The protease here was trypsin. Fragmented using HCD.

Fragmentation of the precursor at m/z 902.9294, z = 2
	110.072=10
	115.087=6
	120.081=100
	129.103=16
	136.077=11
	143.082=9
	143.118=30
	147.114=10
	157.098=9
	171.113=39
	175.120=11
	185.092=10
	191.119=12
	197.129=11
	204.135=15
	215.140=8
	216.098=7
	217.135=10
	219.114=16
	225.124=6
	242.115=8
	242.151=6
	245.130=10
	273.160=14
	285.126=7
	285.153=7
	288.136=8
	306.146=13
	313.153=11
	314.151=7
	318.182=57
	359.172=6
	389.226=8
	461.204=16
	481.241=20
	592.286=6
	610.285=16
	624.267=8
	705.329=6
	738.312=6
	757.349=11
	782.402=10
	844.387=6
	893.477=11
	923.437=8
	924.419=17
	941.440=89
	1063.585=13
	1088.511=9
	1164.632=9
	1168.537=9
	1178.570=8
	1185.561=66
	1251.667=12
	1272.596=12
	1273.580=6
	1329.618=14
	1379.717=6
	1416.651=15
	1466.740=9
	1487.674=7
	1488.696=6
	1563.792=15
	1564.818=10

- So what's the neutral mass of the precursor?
  1803.844 Da, from (m/z − 1.00728) × 2.

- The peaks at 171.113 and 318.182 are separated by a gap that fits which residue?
  Gap: 147.069 | Match: phenylalanine (F) | Residue mass: 147.068

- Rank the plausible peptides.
  AVFASGSPFPSFEYNGK
ID confidence: confident

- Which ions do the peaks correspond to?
  y1 = 147.114, y2 = 204.135, y4 = 481.241, y5 = 610.285, y6 = 757.349, y7 = 844.387, y8 = 941.440, y9 = 1088.511, y10 = 1185.561, y11 = 1272.596, y12 = 1329.618, y13 = 1416.651, b2 = 171.113, b3 = 318.182, y1-H2O = 129.103, y8-H2O = 923.437, y8-NH3 = 924.419, y10-NH3 = 1168.537, a2 = 143.118, int SP-CO = 157.098, int SP = 185.092, int FA-CO = 191.119, int ASG = 216.098, int PF-CO = 217.135, int FA = 219.114, int GSP = 242.115, int PF = 245.130, int FAS-H2O = 288.136, int FAS = 306.146, int PSFE = 461.204, int PSFEY = 624.267, int PFPSFE = 705.329, int PSFEYN = 738.312, F immonium = 120.081, Y immonium = 136.077
Probably co-isolated: AAVPSGASTGIYEALELR [z=2] - b2 = 143.082, y1 = 175.120, b3 = 242.151, y7 = 893.477, y9 = 1063.585, y10 = 1164.632, y11 = 1251.667, y13 = 1379.717